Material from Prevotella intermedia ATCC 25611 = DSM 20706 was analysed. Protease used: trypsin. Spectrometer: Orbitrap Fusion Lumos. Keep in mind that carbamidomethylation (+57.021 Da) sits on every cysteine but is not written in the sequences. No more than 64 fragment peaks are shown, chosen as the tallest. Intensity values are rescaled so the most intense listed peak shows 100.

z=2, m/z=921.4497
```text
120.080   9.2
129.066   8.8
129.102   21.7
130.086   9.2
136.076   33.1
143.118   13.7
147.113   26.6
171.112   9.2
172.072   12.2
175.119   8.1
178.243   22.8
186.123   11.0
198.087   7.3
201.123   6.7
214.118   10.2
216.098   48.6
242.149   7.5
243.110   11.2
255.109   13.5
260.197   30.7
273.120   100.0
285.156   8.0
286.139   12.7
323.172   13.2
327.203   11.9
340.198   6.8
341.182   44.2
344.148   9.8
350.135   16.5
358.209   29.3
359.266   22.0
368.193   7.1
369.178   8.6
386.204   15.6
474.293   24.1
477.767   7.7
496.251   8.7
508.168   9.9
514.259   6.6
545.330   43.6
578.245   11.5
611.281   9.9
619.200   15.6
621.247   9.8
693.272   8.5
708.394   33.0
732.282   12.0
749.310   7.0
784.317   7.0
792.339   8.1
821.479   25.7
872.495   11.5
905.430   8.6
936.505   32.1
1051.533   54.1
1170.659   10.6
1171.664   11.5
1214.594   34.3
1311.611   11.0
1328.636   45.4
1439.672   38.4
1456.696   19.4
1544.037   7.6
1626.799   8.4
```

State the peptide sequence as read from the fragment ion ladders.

The precursor, m/z 921.4497 with charge state 2+, has neutral mass 1840.885 Da.

y ladder, read from the C-terminal end, beginning with water plus a proton (19.018):
y1 147.113: +128.095 = K
y2 260.197: +113.084 = L/I
y3 359.266: +99.069 = V
y4 474.293: +115.027 = D
y5 545.330: +71.037 = A
y6 708.394: +163.064 = Y
y7 821.479: +113.085 = L/I
y8 936.505: +115.026 = D
y9 1051.533: +115.028 = D
y10 1214.594: +163.061 = Y
y11 1328.636: +114.042 = N
y12 1456.696: +128.060 = Q
y14 1626.799: +170.103 = a gap consistent with A + V, or G + L/I
From the last y ion to the intact peptide (MH+): 215.09 = a gap consistent with N + T, or Q + S

The b ions, taken from the N-terminus, build up from a proton (1.007):
b2 216.098: +215.091 = a gap consistent with N + T, or Q + S
b3 273.120: +57.022 = G
b4 386.204: +113.084 = L/I
b5 514.259: +128.055 = Q

Partial sequence: (215.091 Da)GLQNYDDLYADVLK. Mass does not tell L from I, so L stands for either.

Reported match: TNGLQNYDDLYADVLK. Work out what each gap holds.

TN weighs 215.091, for the gap of 215.091.
Whole peptide: calculated 1840.884 Da, measured 1840.885.

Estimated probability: 0.99
What each peak is: 147.113 is y1, 260.197 is y2, 359.266 is y3, 474.293 is y4, 545.330 is y5, 708.394 is y6, 821.479 is y7, 936.505 is y8, 1051.533 is y9, 1214.594 is y10, 1328.636 is y11, 1456.696 is y12, 1626.799 is y14, 216.098 is b2, 273.120 is b3, 386.204 is b4, 514.259 is b5, 129.102 is y1-H2O, 130.086 is y1-NH3, 1311.611 is y11-NH3, 1439.672 is y12-NH3, 198.087 is b2-H2O, 255.109 is b3-H2O, 368.193 is b4-H2O, 369.178 is b4-NH3, 496.251 is b5-H2O, 611.281 is b6-NH3, 358.209 is a4, 143.118 is int. GL-CO, 171.112 is int. GL, 172.072 is int. NG, 242.149 is int. LQ, 243.110 is int. QN, 285.156 is int. NGL, 286.139 is int. ADV, 344.148 is int. DDL, 350.135 is int. YAD, 508.168 is int. NYDD, 136.076 is immonium Y